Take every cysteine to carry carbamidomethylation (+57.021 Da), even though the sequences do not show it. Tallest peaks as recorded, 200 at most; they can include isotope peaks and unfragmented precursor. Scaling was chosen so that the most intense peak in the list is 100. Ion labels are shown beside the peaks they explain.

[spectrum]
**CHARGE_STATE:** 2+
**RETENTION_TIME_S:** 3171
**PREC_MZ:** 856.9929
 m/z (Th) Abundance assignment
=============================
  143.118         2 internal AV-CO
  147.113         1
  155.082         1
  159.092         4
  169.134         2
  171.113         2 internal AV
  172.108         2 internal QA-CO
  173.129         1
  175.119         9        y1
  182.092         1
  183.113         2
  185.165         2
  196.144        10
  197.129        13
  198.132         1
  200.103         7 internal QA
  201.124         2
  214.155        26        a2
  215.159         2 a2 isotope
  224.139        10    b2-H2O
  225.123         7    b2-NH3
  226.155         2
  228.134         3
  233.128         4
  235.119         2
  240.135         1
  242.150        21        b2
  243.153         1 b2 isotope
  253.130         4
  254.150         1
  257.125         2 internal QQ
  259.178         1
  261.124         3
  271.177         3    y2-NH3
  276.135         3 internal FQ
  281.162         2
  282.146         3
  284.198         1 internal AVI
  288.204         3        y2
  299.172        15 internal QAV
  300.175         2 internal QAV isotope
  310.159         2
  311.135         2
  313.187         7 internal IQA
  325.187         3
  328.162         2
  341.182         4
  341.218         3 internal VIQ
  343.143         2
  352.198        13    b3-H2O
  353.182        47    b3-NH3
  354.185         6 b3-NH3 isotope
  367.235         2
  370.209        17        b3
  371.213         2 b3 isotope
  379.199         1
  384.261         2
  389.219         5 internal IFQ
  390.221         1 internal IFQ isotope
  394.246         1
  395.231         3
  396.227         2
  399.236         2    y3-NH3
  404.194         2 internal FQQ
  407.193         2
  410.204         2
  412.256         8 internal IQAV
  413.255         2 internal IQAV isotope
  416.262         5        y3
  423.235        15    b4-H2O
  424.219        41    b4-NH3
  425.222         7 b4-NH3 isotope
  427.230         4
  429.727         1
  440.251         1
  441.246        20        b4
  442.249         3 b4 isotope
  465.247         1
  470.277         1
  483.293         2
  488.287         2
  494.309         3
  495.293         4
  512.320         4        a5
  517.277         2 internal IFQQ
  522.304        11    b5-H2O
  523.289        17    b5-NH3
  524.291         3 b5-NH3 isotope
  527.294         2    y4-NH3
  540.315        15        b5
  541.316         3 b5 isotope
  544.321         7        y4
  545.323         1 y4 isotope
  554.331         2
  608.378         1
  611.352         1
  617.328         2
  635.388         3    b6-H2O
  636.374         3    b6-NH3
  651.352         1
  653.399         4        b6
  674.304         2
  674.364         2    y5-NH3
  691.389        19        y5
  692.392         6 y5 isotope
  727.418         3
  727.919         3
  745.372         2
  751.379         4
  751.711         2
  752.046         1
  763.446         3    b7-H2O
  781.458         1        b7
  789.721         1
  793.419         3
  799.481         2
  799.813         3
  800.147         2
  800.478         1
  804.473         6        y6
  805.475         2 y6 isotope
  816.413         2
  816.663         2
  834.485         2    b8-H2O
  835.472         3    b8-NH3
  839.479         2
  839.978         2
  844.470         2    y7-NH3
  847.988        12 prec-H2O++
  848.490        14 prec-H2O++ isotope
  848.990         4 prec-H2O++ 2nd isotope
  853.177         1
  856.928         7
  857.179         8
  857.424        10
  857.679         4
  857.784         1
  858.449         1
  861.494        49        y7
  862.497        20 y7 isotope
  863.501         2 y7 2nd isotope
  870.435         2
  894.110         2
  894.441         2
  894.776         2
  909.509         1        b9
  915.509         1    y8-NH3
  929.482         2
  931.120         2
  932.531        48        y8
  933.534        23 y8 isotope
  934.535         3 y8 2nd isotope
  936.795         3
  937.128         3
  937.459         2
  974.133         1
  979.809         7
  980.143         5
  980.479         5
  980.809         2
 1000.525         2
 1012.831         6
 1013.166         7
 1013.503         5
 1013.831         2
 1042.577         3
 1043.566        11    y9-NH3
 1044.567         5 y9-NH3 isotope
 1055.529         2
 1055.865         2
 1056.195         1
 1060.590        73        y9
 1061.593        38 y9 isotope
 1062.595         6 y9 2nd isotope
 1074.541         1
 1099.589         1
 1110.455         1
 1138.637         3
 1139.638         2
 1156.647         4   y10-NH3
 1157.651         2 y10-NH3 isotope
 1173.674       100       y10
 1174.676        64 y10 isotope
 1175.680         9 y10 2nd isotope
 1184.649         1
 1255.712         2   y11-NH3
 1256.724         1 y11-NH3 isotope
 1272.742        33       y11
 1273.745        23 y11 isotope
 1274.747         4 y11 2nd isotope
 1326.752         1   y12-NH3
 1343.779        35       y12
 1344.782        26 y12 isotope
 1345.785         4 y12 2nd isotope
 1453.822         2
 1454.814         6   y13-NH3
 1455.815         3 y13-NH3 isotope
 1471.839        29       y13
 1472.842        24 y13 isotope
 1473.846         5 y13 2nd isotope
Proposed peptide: QIQAVIQAGIFQQLR, probability 0.99
PTMs: none
Chemical formula: C77H129N23O21
Precursor error: -1.2 ppm
Cleavages seen: 13 of 14
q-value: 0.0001
Residues whose order the peaks leave open: Q1-I2

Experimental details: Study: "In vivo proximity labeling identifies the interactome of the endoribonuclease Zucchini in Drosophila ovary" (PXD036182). Organism of origin: Drosophila melanogaster. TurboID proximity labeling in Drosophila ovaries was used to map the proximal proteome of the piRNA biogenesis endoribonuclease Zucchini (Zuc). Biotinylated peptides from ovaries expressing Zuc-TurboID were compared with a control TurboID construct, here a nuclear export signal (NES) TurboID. Conditions of this sample: material: ovary; genotype: transgenic Zucchini-TurboID; treatment: bait: Zucchini-TurboID; extract: streptavidin-enriched biotinylated peptides. Protein cleavage by trypsin. These are HCD spectra acquired on Orbitrap Eclipse.